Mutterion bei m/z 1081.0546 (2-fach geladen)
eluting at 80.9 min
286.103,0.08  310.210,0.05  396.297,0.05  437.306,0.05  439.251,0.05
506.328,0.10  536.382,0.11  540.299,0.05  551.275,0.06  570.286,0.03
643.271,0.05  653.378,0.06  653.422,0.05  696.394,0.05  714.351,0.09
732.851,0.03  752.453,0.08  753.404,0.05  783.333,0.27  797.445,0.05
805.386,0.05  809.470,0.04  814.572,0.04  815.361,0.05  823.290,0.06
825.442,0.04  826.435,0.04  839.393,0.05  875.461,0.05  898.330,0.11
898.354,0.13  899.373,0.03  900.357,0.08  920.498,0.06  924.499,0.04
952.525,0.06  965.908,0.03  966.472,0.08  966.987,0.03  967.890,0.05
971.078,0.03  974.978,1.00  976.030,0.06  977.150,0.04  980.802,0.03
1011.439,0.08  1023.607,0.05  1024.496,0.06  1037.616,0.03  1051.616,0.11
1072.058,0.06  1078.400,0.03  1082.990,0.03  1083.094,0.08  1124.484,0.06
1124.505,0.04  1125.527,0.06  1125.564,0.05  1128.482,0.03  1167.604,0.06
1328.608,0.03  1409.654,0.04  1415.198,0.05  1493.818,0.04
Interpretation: LVPLLDTGDIIIDGGN[+0.9840]SEYR [85%] / other [15%]
Calculated mass: 2160.0950 Da
Error: -0.2 ppm
Cleavages seen: 11 of 19
From protein: 6-phosphogluconate dehydrogenase, decarboxylating (PGD, P52209)
Precursor neutral mass: 2160.095 Da
Peaks accounted for:
310.210,b3
439.251,int(PLLD)
536.382,b5
540.299,int(PLLDT)
752.453,b7
783.333,y7
809.470,b8
898.354,y8
924.499,b9
966.472,y18-NH3²⁺
974.978,y18²⁺
1011.439,y9
1024.496,y19²⁺
1072.058,parent-H2O²⁺
1124.505,y10
1409.654,y13

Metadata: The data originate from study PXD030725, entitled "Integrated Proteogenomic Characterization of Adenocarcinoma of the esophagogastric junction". Taxonomy: Homo sapiens. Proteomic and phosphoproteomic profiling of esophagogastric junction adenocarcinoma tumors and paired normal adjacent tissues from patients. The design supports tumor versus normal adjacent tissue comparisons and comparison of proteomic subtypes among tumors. Sample conditions: material: esophagogastric junction tissue. The protease used was trypsin. MS/MS acquired on autoflex.